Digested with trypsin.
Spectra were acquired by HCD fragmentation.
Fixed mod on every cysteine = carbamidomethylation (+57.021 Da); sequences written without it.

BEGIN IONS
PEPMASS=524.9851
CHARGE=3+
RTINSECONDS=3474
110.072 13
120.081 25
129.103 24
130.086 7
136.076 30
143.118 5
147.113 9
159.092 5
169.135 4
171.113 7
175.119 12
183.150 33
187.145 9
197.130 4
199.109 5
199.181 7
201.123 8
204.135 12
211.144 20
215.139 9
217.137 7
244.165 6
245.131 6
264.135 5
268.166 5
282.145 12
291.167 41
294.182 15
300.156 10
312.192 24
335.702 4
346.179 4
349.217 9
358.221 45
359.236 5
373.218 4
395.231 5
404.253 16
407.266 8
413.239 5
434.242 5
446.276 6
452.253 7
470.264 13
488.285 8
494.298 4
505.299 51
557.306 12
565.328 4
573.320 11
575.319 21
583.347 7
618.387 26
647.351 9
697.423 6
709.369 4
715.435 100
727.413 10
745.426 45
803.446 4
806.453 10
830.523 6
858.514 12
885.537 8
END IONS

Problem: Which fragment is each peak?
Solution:
| m/z | ion |
|---|---|
| 147.113 | y(1) |
| 204.135 | y(2) |
| 291.167 | y(3) |
| 404.253 | y(4) |
| 505.299 | y(5) |
| 618.387 | y(6) |
| 715.435 | y(7) |
| 358.221 | y(7)++ |
| 885.537 | y(9) |
| 575.319 | b(5) |
| 745.426 | b(7) |
| 858.514 | b(8) |
| 129.103 | y(1)-H2O |
| 130.086 | y(1)-NH3 |
| 697.423 | y(7)-H2O |
| 349.217 | y(7)-H2O++ |
| 557.306 | b(5)-H2O |
| 335.702 | b(6)-H2O++ |
| 727.413 | b(7)-H2O |
| 143.118 | int. LG-CO |
| 171.113 | int. LG |
| 183.150 | int. LP-CO |
| 187.145 | int. TL-CO |
| 197.130 | int. TL-H2O |
| 199.109 | int. PT |
| 201.123 | int. IS |
| 211.144 | int. LP |
| 215.139 | int. TL |
| 268.166 | int. GLP |
| 282.145 | int. PTT-H2O |
| 294.182 | int. PLT-H2O |
| 300.156 | int. PTT |
| 312.192 | int. PLT |
| 346.179 | int. FPT |
| 413.239 | int. PTTL |
| 470.264 | int. PTTLG |
| 583.347 | int. PTTLGL |
| 120.081 | imm(F) |

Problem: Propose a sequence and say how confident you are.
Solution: KFPTTLGLPLTISGK
Est. probability: 0.99

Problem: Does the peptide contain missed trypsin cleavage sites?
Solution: 1: after K1.

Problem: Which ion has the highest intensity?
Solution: At m/z 715.435 the ion is y(7), which denotes the last 7 residues (PLTISGK), charge 1+.